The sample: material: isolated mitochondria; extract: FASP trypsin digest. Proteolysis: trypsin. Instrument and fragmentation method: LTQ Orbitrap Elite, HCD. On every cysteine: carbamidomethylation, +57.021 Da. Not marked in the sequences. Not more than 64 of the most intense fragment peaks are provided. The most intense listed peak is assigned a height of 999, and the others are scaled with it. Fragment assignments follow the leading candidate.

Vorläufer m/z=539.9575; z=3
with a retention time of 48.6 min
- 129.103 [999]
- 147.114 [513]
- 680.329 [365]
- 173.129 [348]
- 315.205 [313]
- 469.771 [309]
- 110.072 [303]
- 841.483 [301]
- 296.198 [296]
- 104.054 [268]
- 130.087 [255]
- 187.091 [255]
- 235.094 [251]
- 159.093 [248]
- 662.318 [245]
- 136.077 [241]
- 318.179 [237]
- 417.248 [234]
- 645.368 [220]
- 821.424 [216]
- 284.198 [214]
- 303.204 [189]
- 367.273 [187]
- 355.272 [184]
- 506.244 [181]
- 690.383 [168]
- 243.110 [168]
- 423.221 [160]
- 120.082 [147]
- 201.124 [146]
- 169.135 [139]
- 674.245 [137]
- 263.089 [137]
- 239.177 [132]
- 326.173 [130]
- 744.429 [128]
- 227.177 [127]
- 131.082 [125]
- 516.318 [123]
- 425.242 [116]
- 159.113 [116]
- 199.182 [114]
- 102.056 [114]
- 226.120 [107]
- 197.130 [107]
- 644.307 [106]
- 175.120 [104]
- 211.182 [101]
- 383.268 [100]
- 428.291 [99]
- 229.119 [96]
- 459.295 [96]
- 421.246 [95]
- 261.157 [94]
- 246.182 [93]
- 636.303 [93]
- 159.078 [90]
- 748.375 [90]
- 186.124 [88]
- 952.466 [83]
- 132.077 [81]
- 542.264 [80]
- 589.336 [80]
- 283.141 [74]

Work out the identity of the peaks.
147.11 [y1 +K], 261.16 [y2 +N], 131.08 [y2^2+], 318.18 [y3 +G], 417.25 [y4 +V], 516.32 [y5 +V], 744.43 [y7 +VE], 841.48 [y8 +P], 421.25 [y8^2+], 469.77 [y9^2+ +P], 680.33 [b6], 129.10 [y1-H2O], 130.09 [y1-NH3], 662.32 [b6-H2O], 326.17 [int. PVE], 425.24 [int. PVEV], 102.06 [Imm-E], 120.08 [Imm-F]

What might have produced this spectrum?
#1 KFESSTPPVEVVGNK	99%

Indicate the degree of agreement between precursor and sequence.
We calculate m/z 539.9543, so the error is +6.0 ppm.

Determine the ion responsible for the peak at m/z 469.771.
The ion y9^2+ accounts for m/z 469.771: the last 9 residues (PPVEVVGNK), charge 2+.

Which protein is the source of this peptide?
pH-responsive protein 1 (PHR1, P43076), residues 21 to 35.